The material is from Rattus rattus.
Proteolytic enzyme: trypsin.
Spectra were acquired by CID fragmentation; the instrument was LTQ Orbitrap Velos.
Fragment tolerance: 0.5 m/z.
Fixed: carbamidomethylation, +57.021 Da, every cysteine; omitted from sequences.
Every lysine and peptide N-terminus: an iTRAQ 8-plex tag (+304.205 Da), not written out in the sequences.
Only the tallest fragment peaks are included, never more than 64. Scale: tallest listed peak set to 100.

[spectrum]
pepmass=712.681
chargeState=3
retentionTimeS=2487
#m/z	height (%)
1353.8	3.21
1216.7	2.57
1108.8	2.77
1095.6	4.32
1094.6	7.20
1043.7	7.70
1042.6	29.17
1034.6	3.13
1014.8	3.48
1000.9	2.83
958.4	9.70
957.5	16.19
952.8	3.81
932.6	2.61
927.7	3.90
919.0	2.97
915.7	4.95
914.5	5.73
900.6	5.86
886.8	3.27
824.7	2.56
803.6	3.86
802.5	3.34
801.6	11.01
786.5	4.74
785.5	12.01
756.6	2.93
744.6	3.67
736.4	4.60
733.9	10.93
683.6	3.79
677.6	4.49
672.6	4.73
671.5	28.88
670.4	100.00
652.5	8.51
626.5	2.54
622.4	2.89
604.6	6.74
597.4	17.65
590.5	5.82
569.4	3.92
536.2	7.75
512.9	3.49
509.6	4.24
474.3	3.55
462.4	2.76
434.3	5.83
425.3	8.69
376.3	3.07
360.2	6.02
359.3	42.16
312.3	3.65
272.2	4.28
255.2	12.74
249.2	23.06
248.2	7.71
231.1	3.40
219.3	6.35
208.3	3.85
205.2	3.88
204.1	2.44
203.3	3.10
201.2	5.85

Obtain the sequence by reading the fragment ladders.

Precursor (3+) at m/z 712.681: neutral mass 2135.021 Da.

y-ion series, C-terminus onward, starting at 19.018 (water plus a proton):
y2 272.2: +253.2 = possibly P + R (order not shown)
y3 359.3: +87.1 = S
y4 474.3: +115.0 = D
y6 670.4: +196.1 = possibly P + V (order not shown)
y7 785.5: +115.1 = D
y8 900.6: +115.1 = D
y9 957.5: +56.9 = G
y10 1094.6: +137.1 = H
Step from the final y ion to the whole peptide (MH+): 1041.4 = a gap, left open

The b ions, taken from the N-terminus, build up from a proton (1.007):
b1 434.3: +433.3 = E with the terminal +304.21
b2 597.4: +163.1 = Y
b3 744.6: +147.2 = F
b4 801.6: +57.0 = G
b5 914.5: +112.9 = L/I
b6 1042.6: +128.1 = Q

These singly charged ions give only part of the sequence: EYFGLQHGDD<gap 196.1>DS<gap 253.2>. Leu and Ile weigh the same, so both are written L.

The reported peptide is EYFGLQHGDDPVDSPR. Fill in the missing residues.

PV accounts for the 196.1 gap (calc. 196.121).
PR accounts for the 253.2 gap (calc. 253.154).
Whole peptide: calculated 2135.023 Da, measured 2135.021.

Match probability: 99%
Identified fragments: 272.2 is y(2)+ | 359.3 is y(3)+ | 474.3 is y(4)+ | 670.4 is y(6)+ | 785.5 is y(7)+ | 900.6 is y(8)+ | 957.5 is y(9)+ | 1094.6 is y(10)+ | 434.3 is b(1)+ | 597.4 is b(2)+ | 744.6 is b(3)+ | 801.6 is b(4)+ | 914.5 is b(5)+ | 1042.6 is b(6)+ | 590.5 is b(7)++ | 733.9 is b(10)++ | 255.2 is y(2)-NH3+ | 652.5 is y(6)-H2O+ | 569.4 is a(2)+ | 360.2 is y(3)+ isotope | 671.5 is y(6)+ isotope | 786.5 is y(7)+ isotope | 802.5 is b(4)+ isotope | 958.4 is y(9)+ isotope | 1043.7 is b(6)+ isotope | 1095.6 is y(10)+ isotope